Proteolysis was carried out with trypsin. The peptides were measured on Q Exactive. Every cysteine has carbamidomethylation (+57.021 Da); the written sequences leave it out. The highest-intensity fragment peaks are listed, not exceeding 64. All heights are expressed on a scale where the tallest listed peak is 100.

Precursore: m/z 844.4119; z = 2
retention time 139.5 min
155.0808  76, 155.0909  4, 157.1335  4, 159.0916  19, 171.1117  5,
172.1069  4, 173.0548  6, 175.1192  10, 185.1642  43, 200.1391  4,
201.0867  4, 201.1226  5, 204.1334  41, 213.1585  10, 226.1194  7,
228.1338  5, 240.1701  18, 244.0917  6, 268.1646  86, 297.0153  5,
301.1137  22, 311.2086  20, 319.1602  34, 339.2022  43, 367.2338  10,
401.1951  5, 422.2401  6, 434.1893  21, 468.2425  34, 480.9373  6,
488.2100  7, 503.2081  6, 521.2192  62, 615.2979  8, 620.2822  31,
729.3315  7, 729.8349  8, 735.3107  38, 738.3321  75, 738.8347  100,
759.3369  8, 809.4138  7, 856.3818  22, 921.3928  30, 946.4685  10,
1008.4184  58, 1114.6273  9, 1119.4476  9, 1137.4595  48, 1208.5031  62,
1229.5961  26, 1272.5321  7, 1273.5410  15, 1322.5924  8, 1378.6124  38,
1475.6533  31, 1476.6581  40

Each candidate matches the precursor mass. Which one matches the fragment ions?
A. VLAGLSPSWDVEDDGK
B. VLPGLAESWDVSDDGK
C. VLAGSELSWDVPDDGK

B. b and y ions matched to peaks: 6 for A, 15 for B and 6 for C.

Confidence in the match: 99%
Interpreted peaks: y14^2+ M+1 at 738.8347; int LPG at 268.1646; int PG at 155.0808; y14^2+ at 738.3321; y5 at 521.2192; y11 at 1208.5031; y9 at 1008.4184; y10 at 1137.4595; int PGLA at 339.2022; a2 at 185.1642; y2 at 204.1334; y14 M+1 at 1476.6581; y7 at 735.3107; y13 at 1378.6124; y3 at 319.1602; int PGLAE at 468.2425; y6 at 620.2822; y14 at 1475.6533; y8 at 921.3928; y4 at 434.1893; imm(W) at 159.0916; b4 at 367.2338; b2 at 213.1585; y10-18 at 1119.4476; y14-18^2+ M+1 at 729.8349; y14-18^2+ at 729.3315; int SWDV at 488.2100; y5-18 at 503.2081; int DG at 173.0548; int GL at 171.1117; int AE at 201.0867